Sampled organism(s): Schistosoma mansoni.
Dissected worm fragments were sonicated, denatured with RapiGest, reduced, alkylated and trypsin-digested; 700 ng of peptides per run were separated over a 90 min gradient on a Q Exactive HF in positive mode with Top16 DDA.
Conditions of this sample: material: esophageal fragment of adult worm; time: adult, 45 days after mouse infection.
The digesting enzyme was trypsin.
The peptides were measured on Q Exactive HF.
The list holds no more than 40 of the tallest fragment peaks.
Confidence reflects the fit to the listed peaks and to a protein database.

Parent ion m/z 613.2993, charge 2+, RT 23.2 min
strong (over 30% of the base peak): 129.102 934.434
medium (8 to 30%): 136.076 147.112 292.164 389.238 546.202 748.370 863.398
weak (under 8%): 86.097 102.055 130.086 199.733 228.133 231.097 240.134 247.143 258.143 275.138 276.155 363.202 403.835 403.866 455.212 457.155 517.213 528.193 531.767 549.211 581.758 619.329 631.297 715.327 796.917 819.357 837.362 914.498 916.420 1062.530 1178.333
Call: YKADETEIEK
Chance of being right: 99%
Next best: -
Modified residues: none; Calculated mass: 1224.5874 Da; Precursor mass error: -2.7 ppm; Cleavages seen: 8 of 9; Order not shown by the fragments: T6-E7
Labelled peaks: 86.10 is imm L/I, 102.06 is imm E, 129.10 is y1-H2O, 130.09 is y1-NH3, 136.08 is imm Y, 147.11 is y1, 231.10 is int ET, 258.14 is y2-H2O, 275.14 is b2-NH3, 276.16 is y2, 292.16 is b2, 363.20 is b3, 389.24 is y3, 531.77 is y9^2, 619.33 is y5, 748.37 is y6, 819.36 is b7-H2O, 837.36 is b7, 863.40 is y7, 916.42 is y8-H2O, 934.43 is y8, 1062.53 is y9